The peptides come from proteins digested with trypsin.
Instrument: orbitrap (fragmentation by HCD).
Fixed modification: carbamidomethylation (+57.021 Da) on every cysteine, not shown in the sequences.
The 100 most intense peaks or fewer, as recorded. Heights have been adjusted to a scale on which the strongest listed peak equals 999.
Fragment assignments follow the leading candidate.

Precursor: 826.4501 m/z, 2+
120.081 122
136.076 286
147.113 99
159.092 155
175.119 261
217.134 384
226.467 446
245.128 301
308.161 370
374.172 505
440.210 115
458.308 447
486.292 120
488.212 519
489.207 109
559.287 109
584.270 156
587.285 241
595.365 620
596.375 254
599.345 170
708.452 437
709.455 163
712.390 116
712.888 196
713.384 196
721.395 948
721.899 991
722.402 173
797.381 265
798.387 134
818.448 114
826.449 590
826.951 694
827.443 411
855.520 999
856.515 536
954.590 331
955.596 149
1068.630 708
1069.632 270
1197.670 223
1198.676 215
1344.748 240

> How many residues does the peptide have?
14 residues.

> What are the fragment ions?
175.119  y1
458.308  y4
595.365  y5
708.452  y6
855.520  y7
954.590  y8
1068.630  y9
1197.670  y10
599.345  y10++
1344.748  y11
721.395  y12++
308.161  b3
584.270  b5
797.381  b7
712.390  y12-H2O++
712.888  y12-NH3++
826.449  precursor++
217.134  PF-CO internal
245.128  PF internal
374.172  PFE internal
488.212  PFEN internal
587.285  PFENV internal
120.081  imm(F)
709.455  y6 isotope
713.384  y12-NH3++ isotope
721.899  y12++ isotope
722.402  y12++ 2nd isotope
798.387  b7 isotope
826.951  precursor++ isotope
955.596  y8 isotope
1069.632  y9 isotope
1198.676  y10 isotope

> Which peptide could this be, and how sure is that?
[Gln->pyro-Glu]-QVPFENVFLHGLIR
Match confidence: secure